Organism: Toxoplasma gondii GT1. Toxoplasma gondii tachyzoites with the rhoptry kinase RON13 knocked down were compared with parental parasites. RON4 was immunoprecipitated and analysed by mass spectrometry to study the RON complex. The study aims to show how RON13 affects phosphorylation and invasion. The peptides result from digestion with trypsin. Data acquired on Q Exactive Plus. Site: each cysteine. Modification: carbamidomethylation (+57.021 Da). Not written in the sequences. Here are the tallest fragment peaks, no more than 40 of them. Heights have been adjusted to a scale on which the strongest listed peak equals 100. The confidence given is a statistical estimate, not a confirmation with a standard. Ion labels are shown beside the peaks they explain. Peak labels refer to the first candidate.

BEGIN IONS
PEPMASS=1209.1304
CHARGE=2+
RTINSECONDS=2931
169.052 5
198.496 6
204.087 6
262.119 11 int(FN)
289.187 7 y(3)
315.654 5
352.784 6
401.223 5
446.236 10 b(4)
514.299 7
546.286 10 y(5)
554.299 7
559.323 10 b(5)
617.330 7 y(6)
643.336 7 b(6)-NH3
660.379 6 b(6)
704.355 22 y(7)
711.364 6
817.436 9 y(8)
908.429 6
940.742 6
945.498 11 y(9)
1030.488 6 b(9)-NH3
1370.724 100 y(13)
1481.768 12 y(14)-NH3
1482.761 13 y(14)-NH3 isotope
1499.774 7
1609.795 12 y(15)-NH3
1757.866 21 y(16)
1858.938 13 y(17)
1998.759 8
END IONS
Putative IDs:
* ALFNLTMQQPTQVQLSAEQAAK (90%)
Molecular formula: C105H173N29O34S; Calculated mass: 2416.2420 Da; Precursor error: +1.7 ppm; Matched intensity: 78%; Backbone bonds with an ion: 10 of 21; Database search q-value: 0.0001; Organism: Toxoplasma gondii